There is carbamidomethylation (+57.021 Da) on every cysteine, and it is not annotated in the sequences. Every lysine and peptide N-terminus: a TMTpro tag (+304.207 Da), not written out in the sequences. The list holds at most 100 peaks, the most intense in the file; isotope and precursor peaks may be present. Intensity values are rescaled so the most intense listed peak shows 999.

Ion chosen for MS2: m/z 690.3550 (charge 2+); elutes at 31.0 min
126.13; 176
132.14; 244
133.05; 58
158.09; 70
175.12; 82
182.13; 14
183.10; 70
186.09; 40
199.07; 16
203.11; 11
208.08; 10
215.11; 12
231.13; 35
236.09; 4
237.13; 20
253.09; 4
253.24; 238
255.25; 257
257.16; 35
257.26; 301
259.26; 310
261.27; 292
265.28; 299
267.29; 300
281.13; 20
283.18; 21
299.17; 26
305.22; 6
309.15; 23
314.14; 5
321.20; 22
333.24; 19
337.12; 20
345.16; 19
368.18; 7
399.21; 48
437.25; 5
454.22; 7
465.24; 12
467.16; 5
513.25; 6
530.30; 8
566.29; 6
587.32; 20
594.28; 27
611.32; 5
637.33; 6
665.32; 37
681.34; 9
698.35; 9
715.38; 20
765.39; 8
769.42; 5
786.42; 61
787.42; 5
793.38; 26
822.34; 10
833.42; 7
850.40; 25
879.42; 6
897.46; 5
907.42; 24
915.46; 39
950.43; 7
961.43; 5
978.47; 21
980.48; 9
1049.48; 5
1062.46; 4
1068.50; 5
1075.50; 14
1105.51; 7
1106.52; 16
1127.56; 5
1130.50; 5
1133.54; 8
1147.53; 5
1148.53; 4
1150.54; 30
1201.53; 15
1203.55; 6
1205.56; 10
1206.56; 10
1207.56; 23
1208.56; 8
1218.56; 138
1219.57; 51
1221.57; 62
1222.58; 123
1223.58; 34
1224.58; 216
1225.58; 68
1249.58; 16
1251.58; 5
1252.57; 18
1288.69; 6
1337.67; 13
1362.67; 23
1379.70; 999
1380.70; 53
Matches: {"CEAQGGAQVR": "fairly confident, 90%"}
Elemental formula: C49[13C]7H95N17[15N]2O19S; Calculated monoisotopic mass: 1378.6948 Da; Precursor error: +0.5 ppm; Intensity explained: 37%; Bond coverage: 9 of 9; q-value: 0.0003; Measured neutral mass: 1378.695 Da; Order not fixed by the main ion series: none
Ion assignments: 126.13 = reporter, 132.14 = reporter, 158.09 = y1-NH3, 175.12 = y1, 257.16 = y2-NH3, 305.22 = tag ion, 437.25 = a1, 465.24 = b1, 530.30 = y5, 566.29 = a2, 587.32 = y6, 594.28 = b2, 637.33 = a3, 665.32 = b3, 681.34 = precursor-H2O²⁺, 698.35 = y7-NH3, 715.38 = y7, 765.39 = a4, 786.42 = y8, 787.42 = y8 iso1, 793.38 = b4, 850.40 = b5, 897.46 = y9-H2O, 907.42 = b6, 915.46 = y9, 961.43 = b7-NH3, 978.47 = b7, 1106.52 = b8, 1379.70 = precursor, 1380.70 = precursor iso1

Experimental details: The specimen is from Cricetulus griseus. Recorded for this sample: run type: fraction series; strain: CHO-K1 GS; material: cells; extract: tryptic peptides, high pH reversed-phase fraction; fraction: fraction 1. Cleaved with trypsin. The mass spectrometer was timsTOF Pro.